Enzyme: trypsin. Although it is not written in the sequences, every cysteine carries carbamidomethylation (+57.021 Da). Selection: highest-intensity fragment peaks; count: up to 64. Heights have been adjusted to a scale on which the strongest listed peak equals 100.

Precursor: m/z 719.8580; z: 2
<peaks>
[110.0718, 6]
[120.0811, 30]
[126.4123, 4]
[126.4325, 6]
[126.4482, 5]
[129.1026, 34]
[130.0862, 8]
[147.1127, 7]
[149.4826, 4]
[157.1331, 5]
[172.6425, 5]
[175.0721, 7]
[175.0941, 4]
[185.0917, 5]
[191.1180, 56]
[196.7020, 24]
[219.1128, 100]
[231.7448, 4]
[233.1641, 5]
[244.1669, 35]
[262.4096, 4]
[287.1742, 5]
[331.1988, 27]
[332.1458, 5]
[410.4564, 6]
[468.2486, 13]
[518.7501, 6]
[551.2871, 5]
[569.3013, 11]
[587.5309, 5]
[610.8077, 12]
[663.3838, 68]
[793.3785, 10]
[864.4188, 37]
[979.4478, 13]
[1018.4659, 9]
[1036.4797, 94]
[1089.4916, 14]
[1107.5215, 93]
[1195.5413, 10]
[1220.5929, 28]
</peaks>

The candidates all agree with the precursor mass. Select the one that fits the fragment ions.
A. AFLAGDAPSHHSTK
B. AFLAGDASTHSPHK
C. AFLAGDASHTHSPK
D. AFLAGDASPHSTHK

Option: C; peptide: AFLAGDASHTHSPK.

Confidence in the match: 0.99
Explained peaks:
mz,ion
110.0718,immonium H
120.0811,immonium F
129.1026,y1-H2O
130.0862,y1-NH3
147.1127,y1
185.0917,SP internal
191.1180,a2
219.1128,b2
244.1669,y2
331.1988,y3
468.2486,y4
518.7501,y10++
551.2871,y5-H2O
569.3013,y5
610.8077,y12++
864.4188,y8
979.4478,y9
1018.4659,y10-H2O
1036.4797,y10
1089.4916,y11-H2O
1107.5215,y11
1195.5413,b12
1220.5929,y12